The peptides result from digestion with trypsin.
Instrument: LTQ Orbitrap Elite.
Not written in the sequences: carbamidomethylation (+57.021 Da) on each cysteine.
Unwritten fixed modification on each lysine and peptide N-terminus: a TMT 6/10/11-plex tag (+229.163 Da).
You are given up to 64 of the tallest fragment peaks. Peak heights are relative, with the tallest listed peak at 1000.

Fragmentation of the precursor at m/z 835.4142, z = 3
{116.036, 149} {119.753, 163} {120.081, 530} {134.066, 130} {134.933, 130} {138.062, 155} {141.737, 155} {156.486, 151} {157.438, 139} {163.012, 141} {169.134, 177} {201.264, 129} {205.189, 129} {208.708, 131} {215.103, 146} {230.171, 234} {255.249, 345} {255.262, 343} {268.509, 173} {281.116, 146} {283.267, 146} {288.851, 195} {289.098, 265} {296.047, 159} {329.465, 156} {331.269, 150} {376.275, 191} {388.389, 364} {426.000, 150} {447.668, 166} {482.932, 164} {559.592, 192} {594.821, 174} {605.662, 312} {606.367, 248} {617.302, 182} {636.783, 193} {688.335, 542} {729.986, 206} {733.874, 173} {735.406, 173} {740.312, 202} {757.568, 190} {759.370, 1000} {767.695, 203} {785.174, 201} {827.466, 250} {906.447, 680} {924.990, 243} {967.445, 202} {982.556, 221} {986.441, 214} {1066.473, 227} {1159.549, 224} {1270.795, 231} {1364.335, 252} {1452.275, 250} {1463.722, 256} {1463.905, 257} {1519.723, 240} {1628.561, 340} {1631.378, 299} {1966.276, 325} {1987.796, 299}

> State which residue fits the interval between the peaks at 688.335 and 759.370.
The gap equals 71.035 and corresponds to alanine (A), which has a residue mass of 71.037.

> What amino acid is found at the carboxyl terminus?
Lysine, K.

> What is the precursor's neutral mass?
M = (m/z − 1.00728) × 3 = 2503.221 Da.

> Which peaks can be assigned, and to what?
376.275 y1 +K; 606.367 y3 +ET; 735.406 y4 +E; 617.302 b3 +EEE; 688.335 b4 +A; 759.370 b5 +A; 906.447 b6 +F; 1066.473 b7 +C; 120.081 imm. F; 230.171 cleaved tag

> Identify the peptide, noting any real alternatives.
EEEAAFCQITDVFEETK (0.99)

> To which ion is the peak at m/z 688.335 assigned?
The peak at m/z 688.335 comes from b4, that is, the first 4 residues (EEEA), charge 1+.

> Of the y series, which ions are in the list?
y1, y3 and y4.

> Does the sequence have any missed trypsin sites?
Missed cleavages: none.

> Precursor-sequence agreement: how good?
Theory gives m/z 835.4137; the error is then +0.5 ppm.